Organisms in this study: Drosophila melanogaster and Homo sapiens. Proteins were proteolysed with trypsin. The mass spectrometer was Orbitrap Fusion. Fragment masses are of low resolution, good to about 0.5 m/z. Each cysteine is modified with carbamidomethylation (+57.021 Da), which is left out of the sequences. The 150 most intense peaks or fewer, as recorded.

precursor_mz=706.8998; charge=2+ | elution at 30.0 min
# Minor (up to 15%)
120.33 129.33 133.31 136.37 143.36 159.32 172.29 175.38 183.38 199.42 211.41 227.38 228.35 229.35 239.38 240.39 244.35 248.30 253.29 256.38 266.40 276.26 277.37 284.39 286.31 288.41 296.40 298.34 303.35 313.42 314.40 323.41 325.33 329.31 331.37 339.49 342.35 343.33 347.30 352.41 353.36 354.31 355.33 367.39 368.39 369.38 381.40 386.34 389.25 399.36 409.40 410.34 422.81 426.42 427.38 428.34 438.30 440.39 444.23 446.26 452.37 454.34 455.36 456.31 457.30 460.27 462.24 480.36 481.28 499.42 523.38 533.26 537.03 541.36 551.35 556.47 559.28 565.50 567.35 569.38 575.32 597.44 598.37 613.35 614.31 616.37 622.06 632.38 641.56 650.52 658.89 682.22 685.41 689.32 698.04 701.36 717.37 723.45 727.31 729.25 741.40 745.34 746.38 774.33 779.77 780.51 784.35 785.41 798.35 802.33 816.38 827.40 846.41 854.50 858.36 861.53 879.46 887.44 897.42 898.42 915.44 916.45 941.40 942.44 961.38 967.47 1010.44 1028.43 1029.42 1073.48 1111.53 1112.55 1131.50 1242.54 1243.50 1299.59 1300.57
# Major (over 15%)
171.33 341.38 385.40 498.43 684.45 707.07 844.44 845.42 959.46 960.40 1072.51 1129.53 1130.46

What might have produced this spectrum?
IGIGLDCSVIPLR (very strong)

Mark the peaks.
mz,ion
385.40,y3
959.46,y8
1129.53,y10
844.44,y7
1130.46,y10 iso1
498.43,y4
960.40,y8 iso1
684.45,y6
341.38,b4
1072.51,y9
171.33,b2
845.42,y7 iso1
313.42,a4
597.44,y5
175.38,y1
143.36,a2
386.34,y3 iso1
426.42,a5
698.04,precursor-H2O++
622.06,y11++
1073.48,y9 iso1
368.39,y3-NH3
685.41,y6 iso1
284.39,b3
499.42,y4 iso1
1299.59,y12
915.44,b9
897.42,b9-H2O
598.37,y5 iso1
569.38,b6
454.34,b5
1028.43,b10
1300.57,y12 iso1
551.35,b6-H2O
288.41,y2
422.81,y7++
541.36,a6
481.28,y4-NH3
369.38,y3-NH3 iso1
898.42,b9-H2O iso1
916.45,b9 iso1
1029.42,b10 iso1
455.36,b5 iso1

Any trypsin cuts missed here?
Count: 0.

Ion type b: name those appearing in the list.
b2, b3, b4, b5, b6, b9 and b10.